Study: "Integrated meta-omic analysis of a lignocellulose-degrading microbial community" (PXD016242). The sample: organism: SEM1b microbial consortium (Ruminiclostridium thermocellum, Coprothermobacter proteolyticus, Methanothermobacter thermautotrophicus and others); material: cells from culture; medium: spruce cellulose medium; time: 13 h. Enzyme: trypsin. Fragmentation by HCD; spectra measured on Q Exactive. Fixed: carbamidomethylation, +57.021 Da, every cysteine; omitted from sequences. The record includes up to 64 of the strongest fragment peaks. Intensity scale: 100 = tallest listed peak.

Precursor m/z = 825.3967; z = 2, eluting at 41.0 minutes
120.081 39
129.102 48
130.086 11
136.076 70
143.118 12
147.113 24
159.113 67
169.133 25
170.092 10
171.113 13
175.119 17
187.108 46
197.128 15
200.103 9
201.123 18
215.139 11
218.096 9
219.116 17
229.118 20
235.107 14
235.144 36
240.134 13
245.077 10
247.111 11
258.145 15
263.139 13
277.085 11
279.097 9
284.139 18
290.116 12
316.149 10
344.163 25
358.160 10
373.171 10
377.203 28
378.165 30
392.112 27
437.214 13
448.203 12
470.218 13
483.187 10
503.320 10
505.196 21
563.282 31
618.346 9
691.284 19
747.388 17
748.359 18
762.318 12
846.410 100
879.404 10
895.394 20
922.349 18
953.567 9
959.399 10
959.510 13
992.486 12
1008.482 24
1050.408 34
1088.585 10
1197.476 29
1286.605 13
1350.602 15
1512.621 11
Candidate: SVIDEM(ox)IPWWTEK
Probability: 99%
PTMs: oxidation on M6
Elemental formula: C76H112N16O23S
Calculated monoisotopic mass: 1648.7807 Da
Precursor error: -1.1 ppm
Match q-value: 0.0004
Organism: Coprothermobacter proteolyticus
Observed mass: 1648.779 Da
What each peak is: 846.410: y6, 159.113: a2, 129.102: y1-H2O, 187.108: b2, 563.282: y4, 377.203: y3, 392.112: DEM(ox) internal, 147.113: y1, 505.196: IDEM(ox) internal, 258.145: y2-H2O, 1350.602: y10, 470.218: PWW internal, 1286.605: y10-CH4SO, 130.086: y1-NH3, 358.160: IDE internal